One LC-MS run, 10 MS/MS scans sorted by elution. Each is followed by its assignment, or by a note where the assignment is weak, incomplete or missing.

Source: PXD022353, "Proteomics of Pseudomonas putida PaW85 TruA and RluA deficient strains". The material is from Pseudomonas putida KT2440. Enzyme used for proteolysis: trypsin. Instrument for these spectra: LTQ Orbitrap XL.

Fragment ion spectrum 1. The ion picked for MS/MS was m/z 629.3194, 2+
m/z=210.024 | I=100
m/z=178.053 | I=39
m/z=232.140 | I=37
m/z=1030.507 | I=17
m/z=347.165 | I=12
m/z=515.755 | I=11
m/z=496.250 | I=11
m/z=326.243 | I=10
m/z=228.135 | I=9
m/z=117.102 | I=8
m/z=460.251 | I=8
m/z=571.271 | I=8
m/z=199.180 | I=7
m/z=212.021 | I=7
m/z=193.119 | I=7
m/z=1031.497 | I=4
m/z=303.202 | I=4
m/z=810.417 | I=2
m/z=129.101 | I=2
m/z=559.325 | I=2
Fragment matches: y2 +GR 232.140 | y3 +N(+0.98) 347.165 | y4 +L 460.251 | y5 +V 559.325 | y7 +NH 810.417 | y9 +GY 1030.507 | y9(2+) 515.755 | b2 +VQ 228.135 | y10-NH3(2+) 571.271
Best candidate: VQGYNHVLN(+0.98)GR [secure, 99%]

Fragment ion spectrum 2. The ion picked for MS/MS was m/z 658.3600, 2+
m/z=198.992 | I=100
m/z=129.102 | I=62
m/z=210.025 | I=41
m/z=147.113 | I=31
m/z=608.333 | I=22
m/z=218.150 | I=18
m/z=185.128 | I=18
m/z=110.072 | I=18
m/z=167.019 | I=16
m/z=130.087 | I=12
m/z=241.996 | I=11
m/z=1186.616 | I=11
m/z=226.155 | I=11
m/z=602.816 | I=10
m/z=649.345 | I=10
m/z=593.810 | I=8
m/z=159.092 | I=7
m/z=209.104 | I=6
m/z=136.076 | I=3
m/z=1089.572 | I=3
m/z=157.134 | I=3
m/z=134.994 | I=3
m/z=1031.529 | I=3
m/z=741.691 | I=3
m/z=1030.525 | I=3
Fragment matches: y1 +K 147.113 | y2 +A 218.150 | y11 1186.616 | y11(2+) 593.810 | b2 +KP 226.155 | y1-H2O 129.102 | y1-NH3 130.087 | precursor-NH3(2+) 649.345 | imm W 159.092
Best candidate: KPTGLDAVEWAK at M+1 [probable, 85%]

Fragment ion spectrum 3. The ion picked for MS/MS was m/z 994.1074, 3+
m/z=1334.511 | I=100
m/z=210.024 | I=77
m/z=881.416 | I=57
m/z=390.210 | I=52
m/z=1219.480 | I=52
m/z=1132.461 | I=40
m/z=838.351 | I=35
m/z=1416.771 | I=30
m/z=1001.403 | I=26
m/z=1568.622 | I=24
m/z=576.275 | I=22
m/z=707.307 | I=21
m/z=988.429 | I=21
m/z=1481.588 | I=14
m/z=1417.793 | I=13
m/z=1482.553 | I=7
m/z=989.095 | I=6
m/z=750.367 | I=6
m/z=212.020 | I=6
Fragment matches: y4 390.210 | y6 +AD 576.275 | y7 +M 707.307 | y8 +M 838.351 | y9 +Y 1001.403 | y10 +M 1132.461 | y11 +S 1219.480 | y12 +N(+0.98) 1334.511 | y13 +F 1481.588 | y14 +S 1568.622 | b13(2+) 750.367 | b15(2+) +FN(+0.98) 881.416 | precursor-NH3(3+) 988.429
Best candidate: VIDREGKEVEQESFN(+0.98)SMYMMADSGAR [probable, 90%]

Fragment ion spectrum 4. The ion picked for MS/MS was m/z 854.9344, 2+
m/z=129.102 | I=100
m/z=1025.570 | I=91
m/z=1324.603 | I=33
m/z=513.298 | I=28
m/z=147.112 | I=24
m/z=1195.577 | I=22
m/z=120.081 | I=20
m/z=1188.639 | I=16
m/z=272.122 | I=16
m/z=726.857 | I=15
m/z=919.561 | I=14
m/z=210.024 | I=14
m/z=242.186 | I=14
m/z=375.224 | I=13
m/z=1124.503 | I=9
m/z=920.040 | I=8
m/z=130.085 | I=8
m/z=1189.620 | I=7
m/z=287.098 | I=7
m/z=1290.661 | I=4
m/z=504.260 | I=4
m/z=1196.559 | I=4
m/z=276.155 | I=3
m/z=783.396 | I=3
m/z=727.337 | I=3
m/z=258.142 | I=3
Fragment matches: y1 +K 147.112 | y2 +E 276.155 | y3 +V 375.224 | y4 +E 504.260 | y10 1195.577 | y11 +E 1324.603 | y12(2+) +K 726.857 | y13(2+) +L 783.396 | b5 513.298 | y1-H2O 129.102 | y1-NH3 130.085 | y2-H2O 258.142 | b7-NH3 727.337 | imm F 120.081
Best candidate: AALKEAC(+57.02)EFALEVEK at M+1 [secure, 99%]

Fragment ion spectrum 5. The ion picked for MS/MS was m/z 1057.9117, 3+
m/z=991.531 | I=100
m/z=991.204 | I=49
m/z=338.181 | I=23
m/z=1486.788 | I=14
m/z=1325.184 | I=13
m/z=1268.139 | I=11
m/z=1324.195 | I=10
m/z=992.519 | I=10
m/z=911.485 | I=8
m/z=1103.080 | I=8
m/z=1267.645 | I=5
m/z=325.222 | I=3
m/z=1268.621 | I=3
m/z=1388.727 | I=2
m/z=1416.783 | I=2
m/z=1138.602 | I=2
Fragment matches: y2 +YR 338.181 | y19(2+) 1103.080 | y20(2+) +A 1138.602 | y22(2+) +EE 1267.645 | y23(2+) +I 1324.195 | y26(3+) +PVK 991.204 | b26(2+) 1416.783 | y26(3+) 13C 991.531 | y22(2+) 13C 1268.139
Best candidate: VVPVKIEEAPVKGGRPYLVC(+57.02)NGLLQDYR at M+2 [uncertain, 60%]

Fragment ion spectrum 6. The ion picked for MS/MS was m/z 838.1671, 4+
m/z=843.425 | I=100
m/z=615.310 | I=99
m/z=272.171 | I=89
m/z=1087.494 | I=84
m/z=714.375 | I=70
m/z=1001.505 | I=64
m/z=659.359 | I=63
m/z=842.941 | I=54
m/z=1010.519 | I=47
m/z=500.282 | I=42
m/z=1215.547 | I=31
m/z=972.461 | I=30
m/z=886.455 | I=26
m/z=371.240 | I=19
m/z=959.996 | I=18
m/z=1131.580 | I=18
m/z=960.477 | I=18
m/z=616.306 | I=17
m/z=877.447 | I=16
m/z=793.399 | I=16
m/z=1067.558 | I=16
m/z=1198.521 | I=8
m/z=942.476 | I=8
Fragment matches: y2 +PR 272.171 | y3 +V 371.240 | y4 +E 500.282 | y5 +D 615.310 | y6 +V 714.375 | y7 +E 843.425 | y8 +E 972.461 | y9 +D 1087.494 | y10 +Q 1215.547 | b6 659.359 | b9 +PAD 942.476 | b14(2+) 793.399 | b15(2+) +V 842.941 | b16(2+) +S 886.455 | b17(2+) +F 959.996 | b18(2+) +T 1010.519 | y10-NH3 1198.521 | b16-H2O(2+) 877.447 | b18-H2O(2+) 1001.505
Best candidate: AIHSHLPADGRPFWVSFTLQDEEVDEVPR at M+2 [secure, 99%]

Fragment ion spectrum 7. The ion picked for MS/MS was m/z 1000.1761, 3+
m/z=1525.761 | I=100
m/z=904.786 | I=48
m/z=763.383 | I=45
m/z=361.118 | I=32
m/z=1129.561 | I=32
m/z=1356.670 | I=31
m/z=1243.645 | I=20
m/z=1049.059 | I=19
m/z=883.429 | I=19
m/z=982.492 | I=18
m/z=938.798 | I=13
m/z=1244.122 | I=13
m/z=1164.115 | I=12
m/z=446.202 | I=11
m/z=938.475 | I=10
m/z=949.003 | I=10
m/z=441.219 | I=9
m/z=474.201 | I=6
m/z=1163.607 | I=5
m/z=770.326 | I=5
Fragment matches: y16(2+) 949.003 | y18(2+) +SI 1049.059 | y20(2+) +TQ 1163.607 | y21(2+) +C(+57.02) 1243.645 | y23(2+) +PE 1356.670 | y23(3+) 904.786 | y24(3+) +T 938.475 | y20(2+) 13C 1164.115
Best candidate: ALTPEC(+57.02)TQSIENDVLMIENRPINALR at M+1 [uncertain, 60%]

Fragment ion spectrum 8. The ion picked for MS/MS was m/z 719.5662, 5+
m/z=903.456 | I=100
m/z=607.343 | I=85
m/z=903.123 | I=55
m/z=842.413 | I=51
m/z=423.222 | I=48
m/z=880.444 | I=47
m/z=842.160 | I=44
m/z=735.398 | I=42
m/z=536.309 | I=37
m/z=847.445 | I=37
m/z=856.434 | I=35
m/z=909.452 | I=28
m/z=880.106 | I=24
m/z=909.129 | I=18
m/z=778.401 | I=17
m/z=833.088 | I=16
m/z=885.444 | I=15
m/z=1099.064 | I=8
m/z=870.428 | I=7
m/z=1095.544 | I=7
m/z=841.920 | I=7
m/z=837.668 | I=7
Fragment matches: y3 +FEK 423.222 | y4 +L 536.309 | y5 +A 607.343 | y6 +Q 735.398 | y10 1095.544 | b15(2+) 847.445 | b20(3+) 778.401 | b22(3+) +YA 856.434 | b23(3+) +A 880.106 | b24(3+) +S 909.129 | b16-NH3(2+) 903.456 | b23(3+) 13C 880.444
Best candidate: LIEWLGPKREGDIADEPYIHYAASMQALFEK at M+3 [probable, 90%]

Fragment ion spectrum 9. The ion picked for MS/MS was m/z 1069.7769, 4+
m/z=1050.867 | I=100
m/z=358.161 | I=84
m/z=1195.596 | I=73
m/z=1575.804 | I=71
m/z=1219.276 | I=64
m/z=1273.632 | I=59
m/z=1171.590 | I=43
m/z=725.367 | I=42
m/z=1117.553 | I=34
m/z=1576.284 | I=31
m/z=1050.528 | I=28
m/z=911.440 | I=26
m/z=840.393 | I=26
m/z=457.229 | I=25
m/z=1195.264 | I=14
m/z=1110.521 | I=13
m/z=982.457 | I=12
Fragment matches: y6 725.367 | y7 +D 840.393 | y8 +A 911.440 | y9 +A 982.457 | y10 +Q 1110.521 | y29(3+) 1050.528 | y32(3+) +YAE 1171.590 | y33(3+) +A 1195.264 | b3 +LDE 358.161 | b4 +V 457.229 | y29(3+) 13C 1050.867 | y33(3+) 13C 1195.596
Best candidate: LDEVYAAYAEPDADFDKLAAEQAKLEAILQAADGHNLER at M+2 [favoured, 80%] or LDEVYAAYAEPDADFDKLAAEQ(+0.98)AKLEAILQAADGHNLER at M+1 [outside chance, 5%]
Either deamidation, or the instrument picked a heavier isotope.

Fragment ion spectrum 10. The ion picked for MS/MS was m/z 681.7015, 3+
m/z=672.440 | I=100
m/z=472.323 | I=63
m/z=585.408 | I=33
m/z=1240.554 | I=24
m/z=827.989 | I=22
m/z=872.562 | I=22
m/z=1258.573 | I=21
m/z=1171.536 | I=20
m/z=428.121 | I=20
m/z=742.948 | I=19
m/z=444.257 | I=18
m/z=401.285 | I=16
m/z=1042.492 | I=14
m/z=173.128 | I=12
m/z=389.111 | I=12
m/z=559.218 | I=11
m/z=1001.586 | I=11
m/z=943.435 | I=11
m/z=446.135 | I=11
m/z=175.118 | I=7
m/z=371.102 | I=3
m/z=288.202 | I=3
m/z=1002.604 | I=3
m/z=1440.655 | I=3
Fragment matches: y1 +R 175.118 | y2 +L 288.202 | y3 +I 401.285 | y4 +A 472.323 | y5 +L 585.408 | y6 +S 672.440 | y8 +SL 872.562 | y9 +E 1001.586 | y13(2+) 742.948 | y15(2+) +GI 827.989 | b4 389.111 | b5 +G 446.135 | b6 +I 559.218 | b9 +IRD 943.435 | b10 +V 1042.492 | b11 +E 1171.536 | b12 +S 1258.573 | b4-H2O 371.102 | b5-H2O 428.121 | b12-H2O 1240.554 | b14-H2O 1440.655
Best candidate: C(+39.99)SGTGIIRDVESLSLAILR [favoured, 70%]